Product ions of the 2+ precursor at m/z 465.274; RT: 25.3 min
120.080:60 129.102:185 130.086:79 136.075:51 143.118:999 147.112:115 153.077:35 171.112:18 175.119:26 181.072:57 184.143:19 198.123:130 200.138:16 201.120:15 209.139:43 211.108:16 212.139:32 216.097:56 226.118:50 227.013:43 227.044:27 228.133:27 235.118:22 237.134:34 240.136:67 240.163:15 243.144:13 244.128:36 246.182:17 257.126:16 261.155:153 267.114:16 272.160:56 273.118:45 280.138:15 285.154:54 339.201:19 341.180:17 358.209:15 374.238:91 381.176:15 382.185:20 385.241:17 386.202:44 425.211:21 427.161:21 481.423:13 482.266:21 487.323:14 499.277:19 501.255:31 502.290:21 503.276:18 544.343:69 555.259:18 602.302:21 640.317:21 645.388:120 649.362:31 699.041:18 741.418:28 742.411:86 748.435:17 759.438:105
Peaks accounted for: 147.112 y1 | 261.155 y2 | 374.238 y3 | 487.323 y4 | 544.343 y5 | 645.388 y6 | 759.438 y7 | 171.112 b1 | 285.154 b2 | 386.202 b3 | 129.102 y1-H2O | 130.086 y1-NH3 | 243.144 y2-H2O | 244.128 y2-NH3 | 741.418 y7-H2O | 742.411 y7-NH3 | 425.211 b4-H2O | 143.118 a1 | 358.209 a3 | 200.138 LN-CO internal | 216.097 NT internal | 228.133 LN internal | 272.160 TGI internal | 273.118 NTG internal | 385.241 TGIL internal
ID: [+57.0215]-LNTGILNK (confidence 90%)
PTMs: carbamidomethylation on the N-terminus
Calculated mass: 928.5342 Da
Share of listed intensity explained: 68%
Cleavages seen: 7 of 7
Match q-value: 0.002
Taxon: Homo sapiens
Observed mass: 928.533 Da
Order not fixed by the main ion series: none

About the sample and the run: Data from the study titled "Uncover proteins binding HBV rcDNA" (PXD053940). organism=Homo sapiens. Sample details: strain: HepG2-NTCP-K7; material: cell extract; time: 5 min; extract: streptavidin bead pull-down, urea elution. The protease used was trypsin. How were the spectra acquired? On Orbitrap Exploris 480, using HCD.